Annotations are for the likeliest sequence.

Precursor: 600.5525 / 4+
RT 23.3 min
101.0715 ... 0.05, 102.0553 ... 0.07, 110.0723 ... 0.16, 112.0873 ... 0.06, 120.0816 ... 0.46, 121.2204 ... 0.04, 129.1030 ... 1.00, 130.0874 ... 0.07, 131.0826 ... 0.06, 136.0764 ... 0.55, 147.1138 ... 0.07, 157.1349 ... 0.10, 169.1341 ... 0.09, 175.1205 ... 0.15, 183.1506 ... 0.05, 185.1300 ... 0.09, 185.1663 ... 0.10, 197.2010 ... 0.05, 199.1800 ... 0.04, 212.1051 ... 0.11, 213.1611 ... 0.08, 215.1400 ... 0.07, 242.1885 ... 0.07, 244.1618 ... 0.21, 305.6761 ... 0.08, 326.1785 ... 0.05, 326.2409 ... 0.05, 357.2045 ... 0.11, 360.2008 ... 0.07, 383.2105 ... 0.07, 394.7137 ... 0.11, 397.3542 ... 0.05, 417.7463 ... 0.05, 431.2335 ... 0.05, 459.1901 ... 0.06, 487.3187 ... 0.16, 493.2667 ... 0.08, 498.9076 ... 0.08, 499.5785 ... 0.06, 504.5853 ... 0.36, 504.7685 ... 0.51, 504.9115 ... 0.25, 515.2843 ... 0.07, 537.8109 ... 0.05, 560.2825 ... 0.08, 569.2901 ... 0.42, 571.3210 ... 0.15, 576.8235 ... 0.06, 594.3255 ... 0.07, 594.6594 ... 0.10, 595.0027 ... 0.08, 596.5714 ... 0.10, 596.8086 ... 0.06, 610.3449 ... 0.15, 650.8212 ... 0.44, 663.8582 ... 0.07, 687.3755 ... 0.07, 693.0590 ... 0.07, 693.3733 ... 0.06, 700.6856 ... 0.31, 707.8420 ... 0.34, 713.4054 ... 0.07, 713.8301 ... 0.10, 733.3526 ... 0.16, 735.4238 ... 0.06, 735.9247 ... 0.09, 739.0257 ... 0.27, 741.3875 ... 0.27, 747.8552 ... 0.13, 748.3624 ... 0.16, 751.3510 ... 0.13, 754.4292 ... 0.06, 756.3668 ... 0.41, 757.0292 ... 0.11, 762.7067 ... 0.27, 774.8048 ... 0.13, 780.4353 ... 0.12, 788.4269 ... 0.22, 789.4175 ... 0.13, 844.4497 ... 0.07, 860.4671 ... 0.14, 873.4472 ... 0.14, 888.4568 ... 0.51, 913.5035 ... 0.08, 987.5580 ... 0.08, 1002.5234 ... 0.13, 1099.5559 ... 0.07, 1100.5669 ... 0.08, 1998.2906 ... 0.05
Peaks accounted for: y1 +R 175.1205, y4 +GVR 487.3187, y4^2+ 244.1618, y6^2+ +YD 383.2105, y9^2+ +GSV 504.7685, y10^2+ +E 569.2901, y11^2+ +Y 650.8212, y12^2+ +N 707.8420, y13^2+ +P 756.3668, y13^3+ 504.5853, y18^3+ 700.6856, y19^3+ +D 739.0257, y20^3+ +A 762.7067, b2 +LA 185.1300, b7 741.3875, b8 +F 888.4568, b9^2+ +P 493.2667, b10 +N 1099.5559, y6-17 748.3624, y10-18^2+ 560.2825, y13-17^2+ 747.8552, a2 157.1349, a8 860.4671, int PN 212.1051, Imm-E 102.0553, Imm-R-17 112.0873, Imm-F 120.0816, Imm-Y 136.0764, b10 isotope 1100.5669
Match: LADERGVFPNYEGSVYDGVRR (0.99)
Monoisotopic mass: 2398.1666 Da
Mass error: +6.0 ppm
Backbone bonds with an ion: 12 of 20
From protein: Ribonucleoside-diphosphate reductase (DEACI_0682, A0A8S0VVS0)
Protein positions: 766-786
Order not shown by the fragments: E4-V7, G13-V15, Y16-D17, G18-R20

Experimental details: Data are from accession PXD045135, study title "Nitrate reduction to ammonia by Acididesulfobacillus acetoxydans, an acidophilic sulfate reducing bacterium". The sample material stems from Acididesulfobacillus acetoxydans. Conditions of this sample: strain: DSM 29876; material: cells; medium: anoxic basal medium with glycerol and yeast extract; time: mid-exponential phase; treatment: sulfate as electron acceptor (20 mM sulfate). The peptides result from digestion with trypsin. Tandem mass spectra were obtained on Orbitrap Exploris 480 by means of HCD fragmentation.